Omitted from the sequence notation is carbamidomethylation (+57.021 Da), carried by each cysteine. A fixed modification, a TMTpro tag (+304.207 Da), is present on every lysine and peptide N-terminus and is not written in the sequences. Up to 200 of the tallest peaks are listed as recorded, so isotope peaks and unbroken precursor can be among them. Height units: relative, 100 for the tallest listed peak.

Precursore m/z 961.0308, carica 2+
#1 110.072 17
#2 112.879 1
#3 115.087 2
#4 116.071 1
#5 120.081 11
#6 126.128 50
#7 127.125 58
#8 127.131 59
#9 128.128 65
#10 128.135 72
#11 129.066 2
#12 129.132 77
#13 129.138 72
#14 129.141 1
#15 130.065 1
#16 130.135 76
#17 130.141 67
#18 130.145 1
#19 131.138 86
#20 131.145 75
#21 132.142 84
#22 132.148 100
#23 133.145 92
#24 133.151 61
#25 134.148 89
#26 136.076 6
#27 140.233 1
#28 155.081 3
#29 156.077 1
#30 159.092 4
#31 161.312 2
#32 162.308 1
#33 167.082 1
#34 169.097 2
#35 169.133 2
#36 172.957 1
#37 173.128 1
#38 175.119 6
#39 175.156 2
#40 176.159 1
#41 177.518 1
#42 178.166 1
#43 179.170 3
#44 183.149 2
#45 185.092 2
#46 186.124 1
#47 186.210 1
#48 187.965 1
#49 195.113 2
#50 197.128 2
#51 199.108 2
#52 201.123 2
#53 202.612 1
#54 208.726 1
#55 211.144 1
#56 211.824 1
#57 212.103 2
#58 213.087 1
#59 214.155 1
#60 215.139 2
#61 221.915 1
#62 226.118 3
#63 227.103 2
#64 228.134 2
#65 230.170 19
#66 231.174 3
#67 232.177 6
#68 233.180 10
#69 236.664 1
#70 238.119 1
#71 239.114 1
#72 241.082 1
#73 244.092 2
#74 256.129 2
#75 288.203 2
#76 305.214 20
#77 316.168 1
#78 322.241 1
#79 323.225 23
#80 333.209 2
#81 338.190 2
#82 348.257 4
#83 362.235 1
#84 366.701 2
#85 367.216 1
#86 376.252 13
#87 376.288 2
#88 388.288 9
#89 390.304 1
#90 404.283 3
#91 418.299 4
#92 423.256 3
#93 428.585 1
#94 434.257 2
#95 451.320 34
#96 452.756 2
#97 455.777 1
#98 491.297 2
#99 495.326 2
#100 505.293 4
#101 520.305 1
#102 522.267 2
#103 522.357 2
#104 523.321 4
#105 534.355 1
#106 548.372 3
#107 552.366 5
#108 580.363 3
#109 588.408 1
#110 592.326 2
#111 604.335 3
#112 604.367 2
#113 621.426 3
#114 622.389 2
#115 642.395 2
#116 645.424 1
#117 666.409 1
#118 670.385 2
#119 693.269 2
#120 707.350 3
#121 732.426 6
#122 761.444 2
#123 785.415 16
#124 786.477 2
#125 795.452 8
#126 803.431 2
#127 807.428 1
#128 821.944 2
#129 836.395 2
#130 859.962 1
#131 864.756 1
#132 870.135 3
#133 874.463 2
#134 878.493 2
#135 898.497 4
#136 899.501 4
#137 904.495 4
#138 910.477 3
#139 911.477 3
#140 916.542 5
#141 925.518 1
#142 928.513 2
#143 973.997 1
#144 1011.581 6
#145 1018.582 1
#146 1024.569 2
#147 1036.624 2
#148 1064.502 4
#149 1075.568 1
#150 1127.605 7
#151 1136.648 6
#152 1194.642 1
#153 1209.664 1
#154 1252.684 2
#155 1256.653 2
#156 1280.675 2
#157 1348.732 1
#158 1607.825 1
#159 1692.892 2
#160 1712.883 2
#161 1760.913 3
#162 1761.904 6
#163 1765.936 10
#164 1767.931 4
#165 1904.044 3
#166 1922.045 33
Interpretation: AFFDLIDENTK
Est. probability: 99%
PTMs: only the fixed ones
Calculated monoisotopic mass: 1920.0490 Da
Mass error: -1.0 ppm
Explained intensity: 78%
Backbone bonds with an ion: 10 of 10
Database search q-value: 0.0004
Protein's organism: Python bivittatus
Neutral mass: 1920.047 Da
Order not fixed by the main ion series: none
Assigned peaks:
120.08 → immonium F
126.13 → reporter
127.13 → reporter
127.13 → reporter
128.13 → reporter
128.14 → reporter
129.13 → reporter
129.14 → reporter
129.14 → reporter
130.14 → reporter
130.14 → reporter
130.15 → reporter
131.14 → reporter
131.15 → reporter
132.14 → reporter
132.15 → reporter
133.15 → reporter
133.15 → reporter
134.15 → reporter
305.21 → cleaved tag
348.26 → a1
376.25 → b1
451.32 → y1
495.33 → a2
523.32 → b2
534.36 → y2-H2O
552.37 → y2
642.40 → a3
666.41 → y3
670.39 → b3
785.42 → b4
795.45 → y4
898.50 → b5
899.50 → b5+i
910.48 → y5
911.48 → y5+i
1011.58 → b6
1136.65 → y7

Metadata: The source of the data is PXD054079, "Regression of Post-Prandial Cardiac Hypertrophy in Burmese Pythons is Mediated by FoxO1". The analysed material came from Python bivittatus. Experimental condition: material: heart ventricle tissue; mixed: pooled feeding timepoints (TMT multiplex). The peptides come from proteins digested with trypsin. What were the spectra measured on? Q Exactive HF-X. Peaks come from MaxQuant's processed lists, in which most multiply charged fragments are given as 1+.